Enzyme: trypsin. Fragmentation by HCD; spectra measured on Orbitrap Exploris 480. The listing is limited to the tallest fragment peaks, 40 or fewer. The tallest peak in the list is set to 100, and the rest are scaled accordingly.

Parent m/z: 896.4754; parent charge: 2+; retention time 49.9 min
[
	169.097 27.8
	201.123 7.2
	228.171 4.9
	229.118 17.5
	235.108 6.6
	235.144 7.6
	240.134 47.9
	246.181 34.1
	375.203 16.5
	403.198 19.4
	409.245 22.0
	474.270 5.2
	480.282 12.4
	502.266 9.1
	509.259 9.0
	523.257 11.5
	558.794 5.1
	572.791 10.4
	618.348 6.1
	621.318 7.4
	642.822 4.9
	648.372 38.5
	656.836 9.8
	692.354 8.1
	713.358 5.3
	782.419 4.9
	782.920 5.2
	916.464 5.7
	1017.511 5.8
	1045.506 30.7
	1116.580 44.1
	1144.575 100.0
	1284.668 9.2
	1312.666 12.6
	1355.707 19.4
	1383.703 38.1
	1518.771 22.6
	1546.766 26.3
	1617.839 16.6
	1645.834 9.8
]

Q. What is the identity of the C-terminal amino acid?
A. Lysine, written K.

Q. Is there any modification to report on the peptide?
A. None to report.

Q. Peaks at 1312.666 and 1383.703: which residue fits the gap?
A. Taking the difference yields 71.037, in agreement with alanine (A), residue mass 71.037.

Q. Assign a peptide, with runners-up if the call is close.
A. {"VEVNDRQGFVPAAYVK": "99%"}

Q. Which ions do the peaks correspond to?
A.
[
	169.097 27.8 PA internal
	201.123 7.2 a2
	228.171 4.9 y2-H2O
	229.118 17.5 b2
	235.108 6.6 AY internal
	235.144 7.6 none
	240.134 47.9 PAA internal
	246.181 34.1 y2
	375.203 16.5 none
	403.198 19.4 PAAY internal
	409.245 22.0 y3
	474.270 5.2 none
	480.282 12.4 y4
	502.266 9.1 PAAYV internal
	509.259 9.0 none
	523.257 11.5 b9++
	558.794 5.1 none
	572.791 10.4 b10++
	618.348 6.1 y11++
	621.318 7.4 b11++
	642.822 4.9 none
	648.372 38.5 y6
	656.836 9.8 b12++
	692.354 8.1 b13++
	713.358 5.3 b6
	782.419 4.9 y14++
	782.920 5.2 y14++ iso1
	916.464 5.7 none
	1017.511 5.8 a9
	1045.506 30.7 b9
	1116.580 44.1 a10
	1144.575 100.0 b10
	1284.668 9.2 a12
	1312.666 12.6 b12
	1355.707 19.4 a13
	1383.703 38.1 b13
	1518.771 22.6 a14
	1546.766 26.3 b14
	1617.839 16.6 a15
	1645.834 9.8 b15
]

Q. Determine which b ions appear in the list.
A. b2, b6, b9, b10, b11, b12, b13, b14 and b15.